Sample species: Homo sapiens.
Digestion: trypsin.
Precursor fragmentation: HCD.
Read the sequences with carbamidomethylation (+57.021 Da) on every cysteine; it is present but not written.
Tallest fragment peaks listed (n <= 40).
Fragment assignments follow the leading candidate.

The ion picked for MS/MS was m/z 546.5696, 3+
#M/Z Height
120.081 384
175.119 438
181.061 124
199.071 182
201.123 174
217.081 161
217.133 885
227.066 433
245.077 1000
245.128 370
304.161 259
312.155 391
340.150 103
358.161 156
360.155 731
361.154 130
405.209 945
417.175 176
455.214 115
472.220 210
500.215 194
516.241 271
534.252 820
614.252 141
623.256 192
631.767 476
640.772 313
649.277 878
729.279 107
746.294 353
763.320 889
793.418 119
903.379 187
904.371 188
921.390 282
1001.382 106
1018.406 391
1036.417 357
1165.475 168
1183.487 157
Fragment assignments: 175.119 (y1), 304.161 (y2), 405.209 (y3), 534.252 (y4), 649.277 (y5), 763.320 (y6), 921.390 (y8), 1036.417 (y9), 1183.487 (y10), 640.772 (y11++), 245.077 (b2), 358.161 (b3), 455.214 (b4), 516.241 (y4-H2O), 746.294 (y6-NH3), 903.379 (y8-H2O), 904.371 (y8-NH3), 1018.406 (y9-H2O), 1165.475 (y10-H2O), 631.767 (y11-H2O++), 227.066 (b2-H2O), 340.150 (b3-H2O), 217.081 (a2), 217.133 (internal-PF-CO), 245.128 (internal-PF), 360.155 (internal-PFD), 417.175 (internal-PFDG), 120.081 (immonium F)
Matches: {"EDIPFDGTNDETER": 0.99}
PTMs: none
Formula: C67H100N18O30
Calculated mass: 1636.6853 Da
Mass error: +1.0 ppm
Intensity explained: 85%
Source protein: RWD domain-containing protein 2B (RWDD2B, P57060)
Observed mass: 1636.687 Da